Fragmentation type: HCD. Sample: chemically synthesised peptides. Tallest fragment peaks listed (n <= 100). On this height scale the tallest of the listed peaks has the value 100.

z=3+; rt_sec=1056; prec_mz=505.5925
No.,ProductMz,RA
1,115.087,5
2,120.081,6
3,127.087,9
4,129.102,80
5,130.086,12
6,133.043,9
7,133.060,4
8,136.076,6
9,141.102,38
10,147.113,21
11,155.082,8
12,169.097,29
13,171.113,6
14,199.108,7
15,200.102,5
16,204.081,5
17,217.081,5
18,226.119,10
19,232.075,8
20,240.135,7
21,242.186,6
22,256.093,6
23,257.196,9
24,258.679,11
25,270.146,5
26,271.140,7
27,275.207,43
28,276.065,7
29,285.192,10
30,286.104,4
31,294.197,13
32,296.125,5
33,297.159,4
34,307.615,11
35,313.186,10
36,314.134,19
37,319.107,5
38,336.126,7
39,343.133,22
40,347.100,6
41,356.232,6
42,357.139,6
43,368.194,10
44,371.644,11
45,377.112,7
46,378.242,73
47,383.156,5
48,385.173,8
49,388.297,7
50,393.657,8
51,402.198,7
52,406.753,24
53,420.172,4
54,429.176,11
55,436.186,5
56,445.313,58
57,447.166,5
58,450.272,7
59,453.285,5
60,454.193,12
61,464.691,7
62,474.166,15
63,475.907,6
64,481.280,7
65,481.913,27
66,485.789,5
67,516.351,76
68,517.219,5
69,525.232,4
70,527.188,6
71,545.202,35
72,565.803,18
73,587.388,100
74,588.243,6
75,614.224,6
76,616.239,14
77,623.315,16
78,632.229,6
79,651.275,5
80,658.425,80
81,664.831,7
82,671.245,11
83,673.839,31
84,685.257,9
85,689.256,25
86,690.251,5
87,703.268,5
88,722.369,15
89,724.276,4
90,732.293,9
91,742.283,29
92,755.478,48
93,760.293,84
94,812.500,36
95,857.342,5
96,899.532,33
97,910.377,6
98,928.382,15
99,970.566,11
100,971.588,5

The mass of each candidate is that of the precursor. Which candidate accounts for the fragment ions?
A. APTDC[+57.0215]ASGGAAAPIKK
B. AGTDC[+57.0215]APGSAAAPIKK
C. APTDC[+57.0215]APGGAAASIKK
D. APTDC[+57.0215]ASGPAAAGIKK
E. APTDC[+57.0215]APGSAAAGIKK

D
Count of matched b and y ions: 22 for A, 4 for B, 16 for C, 29 for D and 24 for E.

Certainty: almost certain
Fragment ions:
587.388,y6
760.293,b8
129.102,y1-H2O
658.425,y7
516.351,y5
378.242,y8++
445.313,y4
755.478,y8
275.207,y2
141.102,a2
812.500,y9
545.202,b5
899.532,y10
673.839,y14++
742.283,b8-H2O
169.097,b2
481.913,y15+++
406.753,y9++
147.113,y1
314.134,internal PTD
565.803,y12++
623.315,y13++
474.166,internal PTDC[+57.0215]
928.382,b10
722.369,y15++
616.239,b6
294.197,y6++
130.086,y1-NH3
970.566,y11
258.679,y5++
368.194,internal PAAAG
226.119,internal GPA
313.186,internal AAGI
685.257,b7-H2O
133.043,imm C(cam)
257.196,y2-H2O
732.293,a8
127.087,internal GP-CO
385.173,b4
155.082,internal GP
232.075,internal C[+57.0215]A
199.108,internal PT
481.280,internal PAAAGI
450.272,y10++
377.112,internal TDC[+57.0215]
271.140,internal AAAG
664.831,y14-H2O++
276.065,internal DC[+57.0215]
240.135,internal PAA
171.113,internal GI
242.186,internal IK
588.243,a6
527.188,b5-H2O
347.100,internal DC[+57.0215]A
910.377,b10-H2O
319.107,internal C[+57.0215]AS
857.342,b9
200.102,internal AAG
296.125,internal PTD-H2O
703.268,b7
204.081,internal C[+57.0215]A-CO
217.081,internal TD
485.789,y11++
270.146,b3